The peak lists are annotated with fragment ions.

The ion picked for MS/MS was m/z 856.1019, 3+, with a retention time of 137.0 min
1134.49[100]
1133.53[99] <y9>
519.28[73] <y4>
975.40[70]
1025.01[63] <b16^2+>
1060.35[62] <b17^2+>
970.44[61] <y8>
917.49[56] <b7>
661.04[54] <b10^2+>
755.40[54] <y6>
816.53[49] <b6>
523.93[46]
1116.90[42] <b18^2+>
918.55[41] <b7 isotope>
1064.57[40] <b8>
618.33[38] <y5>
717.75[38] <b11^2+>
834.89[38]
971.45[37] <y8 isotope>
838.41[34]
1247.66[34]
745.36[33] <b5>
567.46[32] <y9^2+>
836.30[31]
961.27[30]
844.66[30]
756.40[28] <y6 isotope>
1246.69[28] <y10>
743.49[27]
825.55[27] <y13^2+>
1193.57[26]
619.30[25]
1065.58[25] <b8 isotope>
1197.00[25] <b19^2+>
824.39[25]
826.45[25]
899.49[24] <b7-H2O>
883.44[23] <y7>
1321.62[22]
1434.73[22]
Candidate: [+229.1629]-SGLEEATFQQIYSQHVALC[+57.0215]R
Estimated confidence: 0.99
Lower-ranked matches: -
Molecular formula: C109[13C]4H177N30[15N]O35S
Monoisotopic mass: 2565.2849 Da
Precursor error: -0.4 ppm
Matched intensity: 64%
Bond coverage: 14 of 19
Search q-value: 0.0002
Precursor neutral mass: 2565.284 Da

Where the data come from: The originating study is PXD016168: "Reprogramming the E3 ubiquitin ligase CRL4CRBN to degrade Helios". The analysed material came from Homo sapiens. Sample conditions: run type: fraction series; strain: Jurkat; material: cells; health: T-cell acute lymphoblastic leukemia cell line; time: 4 hours; tmt channels: vehicle (DMSO) x3, ALV1 1 µM, ALV2 1 µM; fraction: 5. Peptides were generated by digestion with trypsin. Fragmentation by CID; spectra measured on Orbitrap Fusion Lumos. Fragment m/z values are accurate only to about 0.5.